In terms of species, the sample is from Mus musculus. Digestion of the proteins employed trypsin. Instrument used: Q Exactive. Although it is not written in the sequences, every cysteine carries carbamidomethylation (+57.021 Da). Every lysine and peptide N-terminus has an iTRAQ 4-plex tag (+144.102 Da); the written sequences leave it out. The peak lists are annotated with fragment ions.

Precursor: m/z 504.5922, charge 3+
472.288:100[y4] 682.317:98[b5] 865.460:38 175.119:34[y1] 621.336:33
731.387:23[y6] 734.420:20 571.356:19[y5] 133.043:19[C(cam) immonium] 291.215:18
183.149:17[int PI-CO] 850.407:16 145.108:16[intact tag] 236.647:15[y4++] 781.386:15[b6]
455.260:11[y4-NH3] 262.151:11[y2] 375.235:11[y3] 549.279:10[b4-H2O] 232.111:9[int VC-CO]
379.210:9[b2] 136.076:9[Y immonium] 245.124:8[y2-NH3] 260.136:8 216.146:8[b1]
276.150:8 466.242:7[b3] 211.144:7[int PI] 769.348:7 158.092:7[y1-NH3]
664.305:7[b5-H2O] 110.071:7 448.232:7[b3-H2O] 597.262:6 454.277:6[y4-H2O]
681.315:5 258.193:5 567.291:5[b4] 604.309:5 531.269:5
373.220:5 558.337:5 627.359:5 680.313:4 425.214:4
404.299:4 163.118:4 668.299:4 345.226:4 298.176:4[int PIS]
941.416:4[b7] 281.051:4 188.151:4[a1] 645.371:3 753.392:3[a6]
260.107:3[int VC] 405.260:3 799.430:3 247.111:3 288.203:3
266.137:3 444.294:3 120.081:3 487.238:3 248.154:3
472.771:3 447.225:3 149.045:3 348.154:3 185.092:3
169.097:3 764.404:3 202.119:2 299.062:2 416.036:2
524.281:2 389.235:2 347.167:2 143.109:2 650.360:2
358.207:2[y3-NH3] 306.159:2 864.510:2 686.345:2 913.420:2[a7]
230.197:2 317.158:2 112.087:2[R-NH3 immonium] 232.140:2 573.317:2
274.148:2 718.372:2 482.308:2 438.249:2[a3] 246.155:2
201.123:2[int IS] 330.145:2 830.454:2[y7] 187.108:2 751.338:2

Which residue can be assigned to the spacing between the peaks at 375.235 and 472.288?
The difference is 97.053, which corresponds to proline (P), residue mass 97.053.

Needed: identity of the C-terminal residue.
Arginine [R].

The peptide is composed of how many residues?
It has 12 residues.

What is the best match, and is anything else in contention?
1. AYSTDVCVPISR: very strong, 99%

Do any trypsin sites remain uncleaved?
It has none.

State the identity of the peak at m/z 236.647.
The signal at m/z 236.647 corresponds to y4++, namely the last 4 residues (PISR), charge 2+.

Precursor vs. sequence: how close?
We calculate m/z 504.5930, so the error is -1.6 ppm.